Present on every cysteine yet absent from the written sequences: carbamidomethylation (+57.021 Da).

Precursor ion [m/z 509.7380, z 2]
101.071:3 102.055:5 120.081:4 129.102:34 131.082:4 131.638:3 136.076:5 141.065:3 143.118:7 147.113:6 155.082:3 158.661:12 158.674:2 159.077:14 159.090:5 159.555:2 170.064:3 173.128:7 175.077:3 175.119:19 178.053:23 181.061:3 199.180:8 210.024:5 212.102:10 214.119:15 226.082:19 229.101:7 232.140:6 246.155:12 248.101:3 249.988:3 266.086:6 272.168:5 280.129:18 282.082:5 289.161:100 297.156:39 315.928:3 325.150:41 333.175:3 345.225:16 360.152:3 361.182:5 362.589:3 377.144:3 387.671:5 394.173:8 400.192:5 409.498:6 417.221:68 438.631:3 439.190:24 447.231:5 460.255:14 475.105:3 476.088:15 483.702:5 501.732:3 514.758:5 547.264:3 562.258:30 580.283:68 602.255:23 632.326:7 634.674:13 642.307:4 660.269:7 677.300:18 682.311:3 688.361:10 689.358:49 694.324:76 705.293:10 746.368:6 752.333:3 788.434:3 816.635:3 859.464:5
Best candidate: [Gln->pyro-Glu]-QNVNYQGGR
Confidence in the match: secure
Not ruled out: n/a
Theoretical neutral mass: 1017.4628 Da
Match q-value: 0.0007
Source protein: Ubiquitin-associated domain-containing protein 2 (UBAC2, Q8NBM4)
Position in protein: 286-294
Precursor neutral mass: 1017.461 Da
Order not fixed by the main ion series: Q1-N2
Peak assignments: 101.07 (immonium Q), 136.08 (immonium Y), 175.12 (y1), 214.12 (NV internal), 226.08 (b2), 232.14 (y2), 289.16 (y3), 297.16 (a3), 325.15 (b3), 400.19 (y4-NH3), 417.22 (y4), 439.19 (b4), 580.28 (y5), 602.26 (b5), 677.30 (y6-NH3), 694.32 (y6)

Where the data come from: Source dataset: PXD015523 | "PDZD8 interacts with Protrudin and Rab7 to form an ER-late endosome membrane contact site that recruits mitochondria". The sample was taken from Homo sapiens. The study identifies interaction partners of the ER protein PDZD8 and of Protrudin (ZFYVE27) to characterise an ER–late endosome membrane contact site. Endogenous proteins were immunoprecipitated from crosslinked HCT116 cells with anti-PDZD8 or anti-Protrudin antibodies, or without antibody as control, in three biological replicates each, and analysed by label-free mass spectrometry. Experimental condition: strain: HCT116; material: cells; treatment: DSP crosslinking; extract: immunoprecipitation, on-bead tryptic digest. The proteins were cleaved with trypsin. The data come from Q Exactive Plus. The software merged each recognised isotope cluster into one peak at charge 1.